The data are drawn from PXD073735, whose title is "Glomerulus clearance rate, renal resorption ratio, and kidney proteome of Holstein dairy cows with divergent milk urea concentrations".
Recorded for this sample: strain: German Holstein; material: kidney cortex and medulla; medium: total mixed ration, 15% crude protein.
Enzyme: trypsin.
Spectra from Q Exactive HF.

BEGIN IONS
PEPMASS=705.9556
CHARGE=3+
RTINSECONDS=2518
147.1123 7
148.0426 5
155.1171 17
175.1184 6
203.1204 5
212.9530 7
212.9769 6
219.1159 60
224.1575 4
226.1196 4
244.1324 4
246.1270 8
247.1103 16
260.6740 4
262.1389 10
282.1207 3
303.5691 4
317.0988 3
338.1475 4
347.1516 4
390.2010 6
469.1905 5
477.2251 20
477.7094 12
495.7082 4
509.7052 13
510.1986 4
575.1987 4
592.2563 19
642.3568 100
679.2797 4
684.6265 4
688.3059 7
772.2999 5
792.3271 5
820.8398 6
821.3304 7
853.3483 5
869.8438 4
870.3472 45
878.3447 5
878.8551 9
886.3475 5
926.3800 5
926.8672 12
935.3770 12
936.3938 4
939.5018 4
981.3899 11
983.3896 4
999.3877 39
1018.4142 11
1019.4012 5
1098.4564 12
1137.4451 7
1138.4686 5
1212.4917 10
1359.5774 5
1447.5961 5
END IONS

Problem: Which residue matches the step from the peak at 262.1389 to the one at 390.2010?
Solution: The residue mass of glutamine (Q) is 128.0586, which matches the gap of 128.0621.

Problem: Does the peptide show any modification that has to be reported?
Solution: Yes. To be listed: oxidation on M1 and deamidation on N4.

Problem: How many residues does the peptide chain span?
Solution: It has 18 residues.

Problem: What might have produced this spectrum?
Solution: M[Oxidation]VNN[Deamidated]GHSFNVEYDDSQDK - 90%

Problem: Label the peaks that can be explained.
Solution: 147.1123 -> y(1) | 219.1159 -> a(2) | 244.1324 -> y(2)-H2O | 247.1103 -> b(2) | 262.1389 -> y(2) | 282.1207 -> internal-GHS | 390.2010 -> y(3) | 477.2251 -> y(4) | 509.7052 -> b(9)++ | 592.2563 -> y(5) | 684.6265 -> precursor-CH4SO+++ | 792.3271 -> y(13)++ | 820.8398 -> y(14)++ | 869.8438 -> y(15)-NH3++ | 870.3472 -> y(7) | 878.3447 -> y(15)++ | 886.3475 -> b(8)-H2O | 926.3800 -> y(16)-H2O++ | 926.8672 -> y(16)-NH3++ | 935.3770 -> y(16)++ | 981.3899 -> y(8)-H2O | 999.3877 -> y(8) | 1018.4142 -> b(9) | 1098.4564 -> y(9) | 1212.4917 -> y(10) | 1359.5774 -> y(11)